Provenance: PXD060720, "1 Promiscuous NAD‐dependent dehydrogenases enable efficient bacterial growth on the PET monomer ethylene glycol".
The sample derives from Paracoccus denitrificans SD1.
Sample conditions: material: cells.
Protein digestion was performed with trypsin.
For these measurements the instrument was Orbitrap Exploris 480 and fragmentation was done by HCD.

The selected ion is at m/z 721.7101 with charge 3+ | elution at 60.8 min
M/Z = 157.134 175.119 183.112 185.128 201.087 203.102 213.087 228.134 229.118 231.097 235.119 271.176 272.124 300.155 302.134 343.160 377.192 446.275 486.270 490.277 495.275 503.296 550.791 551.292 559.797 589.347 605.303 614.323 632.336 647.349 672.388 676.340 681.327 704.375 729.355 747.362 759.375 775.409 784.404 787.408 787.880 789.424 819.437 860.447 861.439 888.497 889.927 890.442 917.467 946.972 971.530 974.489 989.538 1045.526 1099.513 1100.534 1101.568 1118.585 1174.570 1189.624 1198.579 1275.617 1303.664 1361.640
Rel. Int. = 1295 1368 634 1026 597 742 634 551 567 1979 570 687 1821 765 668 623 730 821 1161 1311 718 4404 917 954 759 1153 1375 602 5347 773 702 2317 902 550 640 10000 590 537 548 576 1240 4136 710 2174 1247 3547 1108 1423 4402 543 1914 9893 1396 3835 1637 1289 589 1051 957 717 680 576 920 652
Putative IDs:
1. ALDPHAAIVTEAGGLDEGGTLR [90%]
Mods: none; Bonds covered: 16 of 21; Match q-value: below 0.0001; Protein match: Binding-protein-dependent transport systems inner membrane component (Pden_2150, A1B3Z8); Protein positions: 4-25
Peak assignments: y(1) at 175.119 | y(4) at 446.275 | y(5) at 503.296 | y(6) at 632.336 | y(7) at 747.362 | y(8) at 860.447 | y(9) at 917.467 | y(10) at 974.489 | y(11) at 1045.526 | y(12) at 1174.570 | y(13) at 1275.617 | b(2) at 185.128 | b(3) at 300.155 | b(6) at 605.303 | b(7) at 676.340 | b(8) at 789.424 | b(9) at 888.497 | b(10) at 989.538 | b(10) 2+ at 495.275 | b(11) at 1118.585 | b(11) 2+ at 559.797 | b(12) at 1189.624 | b(14) at 1303.664 | y(2)-NH3 at 271.176 | y(5)-NH3 at 486.270 | y(6)-H2O at 614.323 | y(7)-H2O at 729.355 | b(10)-H2O at 971.530 | b(11)-H2O 2+ at 550.791 | a(2) at 157.134 | int EA at 201.087 | int TE-CO at 203.102 | int DP at 213.087 | int GGL at 228.134 | int LD at 229.118 | int TE at 231.097 | int PH at 235.119 | int TEA at 302.134 | int GGLD at 343.160 | int PHAA at 377.192 | int PHAAI at 490.277 | int PHAAIV at 589.347 | b(11)-H2O 2+ 13C at 551.292
Probable second peptide in the scan: AAELGFGGVYVGEEHGGTGLSR [z=3] - b(3) at 272.124 | y(7) at 647.349 | y(8) at 784.404 | y(11) at 1099.513 | y(12) at 1198.579 | y(13) at 1361.640